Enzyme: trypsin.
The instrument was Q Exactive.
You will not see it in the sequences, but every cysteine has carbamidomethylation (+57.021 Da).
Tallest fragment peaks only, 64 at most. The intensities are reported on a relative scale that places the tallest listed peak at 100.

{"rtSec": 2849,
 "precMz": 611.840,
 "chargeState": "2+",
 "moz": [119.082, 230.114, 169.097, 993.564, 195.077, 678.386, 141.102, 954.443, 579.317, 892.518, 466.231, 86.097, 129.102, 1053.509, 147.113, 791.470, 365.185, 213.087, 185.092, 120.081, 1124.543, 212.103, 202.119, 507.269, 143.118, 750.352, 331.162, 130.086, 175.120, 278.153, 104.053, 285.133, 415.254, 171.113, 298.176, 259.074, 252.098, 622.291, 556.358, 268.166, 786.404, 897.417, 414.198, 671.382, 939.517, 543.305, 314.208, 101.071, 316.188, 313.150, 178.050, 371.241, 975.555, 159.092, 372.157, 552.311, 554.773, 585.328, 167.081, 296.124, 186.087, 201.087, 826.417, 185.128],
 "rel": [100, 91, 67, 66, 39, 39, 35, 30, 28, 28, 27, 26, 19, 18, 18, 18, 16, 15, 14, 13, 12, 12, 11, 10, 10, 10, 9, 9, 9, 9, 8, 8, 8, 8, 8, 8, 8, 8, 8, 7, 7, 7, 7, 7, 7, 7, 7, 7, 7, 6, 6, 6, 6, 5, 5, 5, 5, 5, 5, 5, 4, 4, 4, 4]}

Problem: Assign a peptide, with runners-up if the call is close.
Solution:
#1 TQTTIVLTSMK (0.99)

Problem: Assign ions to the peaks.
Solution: y(1) (147.113); y(2) (278.153); y(3) (365.185); y(4) (466.231); y(5) (579.317); y(6) (678.386); y(7) (791.470); y(8) (892.518); y(9) (993.564); b(2) (230.114); b(3) (331.162); y(1)-H2O (129.102); y(1)-NH3 (130.086); y(9)-H2O (975.555); y(10)-H2O++ (552.311); b(2)-H2O (212.103); b(2)-NH3 (213.087); b(3)-H2O (313.150); b(4)-H2O (414.198); a(2) (202.119); TTI-H2O internal (298.176); TIV internal (314.208); TTI internal (316.188); TTIV internal (415.254); immonium L/I (86.097); immonium Q (101.071); immonium M (104.053)

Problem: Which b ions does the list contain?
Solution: b2 and b3.

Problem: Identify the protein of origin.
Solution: Transcriptional regulator, AsnC family (MXAN_0213, Q1DFS8), residues 133 to 143.

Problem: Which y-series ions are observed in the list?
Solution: y1, y2, y3, y4, y5, y6, y7, y8 and y9.